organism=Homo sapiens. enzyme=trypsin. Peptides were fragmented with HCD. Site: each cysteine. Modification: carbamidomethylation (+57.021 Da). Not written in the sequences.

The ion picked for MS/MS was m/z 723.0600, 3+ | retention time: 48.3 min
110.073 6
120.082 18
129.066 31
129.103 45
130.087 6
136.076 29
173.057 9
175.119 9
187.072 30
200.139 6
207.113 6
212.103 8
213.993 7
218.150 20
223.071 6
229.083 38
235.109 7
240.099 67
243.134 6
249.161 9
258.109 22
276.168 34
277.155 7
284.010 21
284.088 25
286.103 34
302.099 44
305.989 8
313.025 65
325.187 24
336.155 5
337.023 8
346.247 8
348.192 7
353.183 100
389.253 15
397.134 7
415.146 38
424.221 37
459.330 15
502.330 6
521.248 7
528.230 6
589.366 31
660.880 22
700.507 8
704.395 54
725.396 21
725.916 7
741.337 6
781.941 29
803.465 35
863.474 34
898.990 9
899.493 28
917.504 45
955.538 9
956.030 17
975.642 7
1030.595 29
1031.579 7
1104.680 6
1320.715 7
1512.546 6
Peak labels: y2 at 218.150; y3 at 346.247; y4 at 459.330; y6 at 700.507; y8 at 975.642; y9 at 1104.680; y11^2+ at 660.880; y12^2+ at 725.396; y13^2+ at 781.941; y14^2+ at 863.474; y15^2+ at 898.990; y16^2+ at 955.538; b2 at 258.109; y1-H2O at 129.103; y1-NH3 at 130.087; y2-H2O at 200.139; b2-H2O at 240.099; b3-H2O at 353.183; b4-H2O at 424.221; internal LAY at 348.192; immonium F at 120.082; immonium Y at 136.076
Plausible peptides:
1) EQLAYLESEEFQKILKAK, 99%
Chemical formula: C99H159N23O31
Mass error: +0.4 ppm
Share of listed intensity explained: 40%
Source protein: Protein MCM10 homolog (MCM10, Q7L590)
Protein's organism: Homo sapiens
Stretches of unproven order: E1-Q2, S8-E9, F11-Q12, K13-I14, A17-K18